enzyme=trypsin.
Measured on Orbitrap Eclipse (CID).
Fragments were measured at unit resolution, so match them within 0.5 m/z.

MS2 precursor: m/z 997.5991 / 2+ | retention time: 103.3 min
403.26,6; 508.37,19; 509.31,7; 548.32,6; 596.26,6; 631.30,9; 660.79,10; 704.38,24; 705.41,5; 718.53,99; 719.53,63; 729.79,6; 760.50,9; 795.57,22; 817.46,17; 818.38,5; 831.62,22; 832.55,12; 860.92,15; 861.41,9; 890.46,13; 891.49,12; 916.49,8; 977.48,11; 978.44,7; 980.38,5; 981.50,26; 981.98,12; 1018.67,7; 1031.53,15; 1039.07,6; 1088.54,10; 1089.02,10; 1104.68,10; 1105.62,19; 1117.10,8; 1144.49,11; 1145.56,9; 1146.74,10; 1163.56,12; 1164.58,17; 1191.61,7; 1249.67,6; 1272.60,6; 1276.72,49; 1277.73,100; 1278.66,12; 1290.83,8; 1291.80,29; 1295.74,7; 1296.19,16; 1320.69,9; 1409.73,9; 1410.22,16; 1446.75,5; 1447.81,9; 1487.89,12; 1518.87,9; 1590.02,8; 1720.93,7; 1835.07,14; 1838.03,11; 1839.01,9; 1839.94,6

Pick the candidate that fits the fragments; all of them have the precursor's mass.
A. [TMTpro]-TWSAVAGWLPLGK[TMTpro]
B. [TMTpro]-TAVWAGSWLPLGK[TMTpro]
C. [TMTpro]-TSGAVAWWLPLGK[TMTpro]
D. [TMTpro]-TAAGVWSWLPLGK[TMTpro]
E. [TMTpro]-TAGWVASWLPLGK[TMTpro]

Answer D: [TMTpro]-TAAGVWSWLPLGK[TMTpro]. b and y ions with a match: 8 for A, 9 for B, 7 for C, 12 for D and 9 for E.

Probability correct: 0.90
Explained peaks:
508.37: y_2
718.53: y_4
831.62: y_5
1104.68: y_7
1290.83: y_8
1446.75: y_10
548.32: b_3
704.38: b_5
890.46: b_6
977.48: b_7
1163.56: b_8
1276.72: b_9
705.41: b_5 isotope
832.55: y_5 isotope
978.44: b_7 isotope